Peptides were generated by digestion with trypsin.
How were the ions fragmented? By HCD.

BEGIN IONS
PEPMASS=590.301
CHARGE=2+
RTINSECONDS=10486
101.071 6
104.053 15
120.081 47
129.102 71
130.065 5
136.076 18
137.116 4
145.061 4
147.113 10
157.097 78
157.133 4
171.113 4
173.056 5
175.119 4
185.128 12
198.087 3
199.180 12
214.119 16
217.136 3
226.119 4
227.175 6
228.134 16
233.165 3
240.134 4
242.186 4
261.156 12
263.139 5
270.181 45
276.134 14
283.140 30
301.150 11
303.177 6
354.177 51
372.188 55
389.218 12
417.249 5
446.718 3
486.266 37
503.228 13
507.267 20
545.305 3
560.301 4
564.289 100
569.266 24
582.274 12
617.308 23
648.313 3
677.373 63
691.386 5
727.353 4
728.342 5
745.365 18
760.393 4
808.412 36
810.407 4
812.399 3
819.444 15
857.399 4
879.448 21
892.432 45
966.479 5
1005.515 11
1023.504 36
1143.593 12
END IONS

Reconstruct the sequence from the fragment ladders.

The uncharged mass of the precursor at m/z 590.301 (2+) is 1178.587 Da.

y ladder, read from the C-terminal end, beginning with water plus a proton (19.018):
y1 175.119: +156.101 = R
y? 303.177: +128.058 = a gap, perhaps Q, or A + G
y? 507.267: +204.090 = a gap, perhaps F + G
y? 564.289: +57.022 = G
y? 677.373: +113.084 = L/I
y? 808.412: +131.039 = M
y? 879.448: +71.036 = A
y? 966.479: +87.031 = S
y? 1023.504: +57.025 = G
MH+ exceeds the last y ion by 156.09, corresponding to a gap, perhaps R, or G + V

b-ion ladder, read starting at the N-terminus, from a single proton (1.007):
b? 157.097: +156.090 = a gap, perhaps R, or G + V
b? 214.119: +57.022 = G
b? 301.150: +87.031 = S
b? 372.188: +71.038 = A
b? 503.228: +131.040 = M

That gives [156.090 Da]GSAMLG[204.090 Da][128.058 Da]R; these steps do not settle the rest. Leu and Ile weigh the same, so both are written L.

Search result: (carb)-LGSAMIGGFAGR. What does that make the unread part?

- (carb)-L: calculated 156.090, observed 156.090
- GF: calculated 204.090, observed 204.090
- AG: calculated 128.059, observed 128.058
Calculated mass 1178.587 Da; observed 1178.587 Da.

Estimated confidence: 99%
Annotated peaks: y6 at 564.29, b1 at 157.10, a1 at 129.10, y7 at 677.37, b4 at 372.19, b4-H2O at 354.18, imm. F at 120.08, y8 at 808.41, y11 at 1023.50, b3-H2O at 283.14, y9 at 879.45, y5 at 507.27, b2 at 214.12, int(IGG) at 228.13, imm. M at 104.05, int(GFA) at 276.13, b5 at 503.23, b3 at 301.15, y3 at 303.18, y10 at 966.48, y1 at 175.12, int(IG) at 171.11, int(GS) at 145.06